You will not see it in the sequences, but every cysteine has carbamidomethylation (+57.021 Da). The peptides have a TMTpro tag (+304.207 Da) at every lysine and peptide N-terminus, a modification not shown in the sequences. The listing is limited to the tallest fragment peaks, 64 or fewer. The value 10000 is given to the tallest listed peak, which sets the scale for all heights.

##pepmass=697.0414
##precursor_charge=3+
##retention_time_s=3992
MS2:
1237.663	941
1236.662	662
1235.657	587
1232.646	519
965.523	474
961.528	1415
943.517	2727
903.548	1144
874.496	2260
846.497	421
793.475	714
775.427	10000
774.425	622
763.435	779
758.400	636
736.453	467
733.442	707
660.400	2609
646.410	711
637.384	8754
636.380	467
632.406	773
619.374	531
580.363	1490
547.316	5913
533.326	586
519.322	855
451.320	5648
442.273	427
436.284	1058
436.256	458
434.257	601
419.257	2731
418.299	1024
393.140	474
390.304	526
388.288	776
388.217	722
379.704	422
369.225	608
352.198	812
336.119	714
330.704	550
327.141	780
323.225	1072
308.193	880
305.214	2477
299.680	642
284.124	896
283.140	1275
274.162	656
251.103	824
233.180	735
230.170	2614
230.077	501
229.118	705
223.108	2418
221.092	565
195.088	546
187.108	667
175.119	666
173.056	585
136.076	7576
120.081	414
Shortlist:
* NQLDVSYGDGVGEK 99%
Formula: C78[13C]14H147N19[15N]4O31
Precursor error: +1.9 ppm
Explained intensity: 71%
Cleavages seen: 12 of 13
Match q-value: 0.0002
Taxon: Rattus norvegicus
Precursor neutral mass: 2088.102 Da
Order taken from the database: G8-D9
Fragment annotation: {"136.076": "immonium Y", "173.056": "internal GD", "187.108": "internal VS", "221.092": "internal YG", "223.108": "internal SY-CO", "229.118": "internal LD", "230.077": "internal GDG", "251.103": "internal SY", "305.214": "cleaved tag", "336.119": "internal YGD", "393.140": "internal YGDG", "419.257": "b1", "451.320": "y1", "519.322": "a2", "547.316": "b2", "580.363": "y2", "619.374": "y3-H2O", "632.406": "a3", "637.384": "y3", "660.400": "b3", "736.453": "y4", "758.400": "b4-NH3", "775.427": "b4", "793.475": "y5", "846.497": "a5", "874.496": "b5", "943.517": "b6-H2O", "961.528": "b6", "965.523": "y7"}

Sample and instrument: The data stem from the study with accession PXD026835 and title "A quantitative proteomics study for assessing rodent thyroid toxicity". This one is from Rattus norvegicus. Male Wistar rats were fed the direct thyroid toxicant propylthiouracil or the indirect toxicant phenytoin at two doses for 2 or 4 weeks, or 4 weeks plus 2 weeks recovery, with vehicle-diet controls, to study thyroid toxicity by multi-omics. Liver and thyroid proteomes were measured in TMTpro 16-plex mixes, each combining treatment groups, controls and a pooled reference. The runs here are the two fractions of one liver TMT mix. Conditions of this sample: strain: Wistar (RjHan:WI), male; material: liver; fraction: 1. Protease for the digest: trypsin. Fragmentation: HCD; instrument: Q Exactive HF.